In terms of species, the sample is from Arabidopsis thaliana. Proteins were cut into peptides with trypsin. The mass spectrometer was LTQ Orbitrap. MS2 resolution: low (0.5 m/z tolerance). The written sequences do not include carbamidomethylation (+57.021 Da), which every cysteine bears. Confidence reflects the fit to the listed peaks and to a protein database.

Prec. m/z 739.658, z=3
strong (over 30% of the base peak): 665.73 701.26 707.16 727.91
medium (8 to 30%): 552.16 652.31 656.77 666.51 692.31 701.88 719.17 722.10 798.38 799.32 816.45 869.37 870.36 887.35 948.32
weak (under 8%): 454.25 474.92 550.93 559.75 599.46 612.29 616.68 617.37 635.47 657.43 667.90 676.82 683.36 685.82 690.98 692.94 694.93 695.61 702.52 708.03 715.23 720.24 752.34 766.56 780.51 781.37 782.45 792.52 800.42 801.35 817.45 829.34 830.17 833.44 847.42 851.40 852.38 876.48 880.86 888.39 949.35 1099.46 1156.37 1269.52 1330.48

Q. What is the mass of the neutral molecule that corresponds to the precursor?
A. That works out to 2215.952 Da: (m/z − 1.00728) × 3.

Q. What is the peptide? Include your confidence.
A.
1. NGTQNTTVAPDGLTQS[Phospho]PS[Phospho]LR (0.99)

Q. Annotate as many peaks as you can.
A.
m/z 552.16: y4
m/z 719.17: y5
m/z 948.32: y7
m/z 1330.48: y11
m/z 665.73: y11++
m/z 701.26: y12++
m/z 816.45: b8
m/z 887.35: b9
m/z 1099.46: b11
m/z 1269.52: b13
m/z 685.82: b14++
m/z 454.25: y4-H3PO4
m/z 829.34: y6-H2O
m/z 656.77: y11-H2O++
m/z 652.31: y12-H3PO4++
m/z 692.31: y12-H2O++
m/z 752.34: y14-H3PO4++
m/z 798.38: b8-H2O
m/z 869.37: b9-H2O
m/z 707.16: parent-H3PO4+++
m/z 720.24: y5 13C
m/z 817.45: b8 13C
m/z 888.39: b9 13C
m/z 949.35: y7 13C

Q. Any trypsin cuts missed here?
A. None.

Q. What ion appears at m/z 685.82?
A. The signal at m/z 685.82 is annotated b14++: the first 14 residues (NGTQNTTVAPDGLT), charge 2+.

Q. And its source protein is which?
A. ABC transporter G family member 11 (ABCG11, Q8RXN0), residues 671 to 690.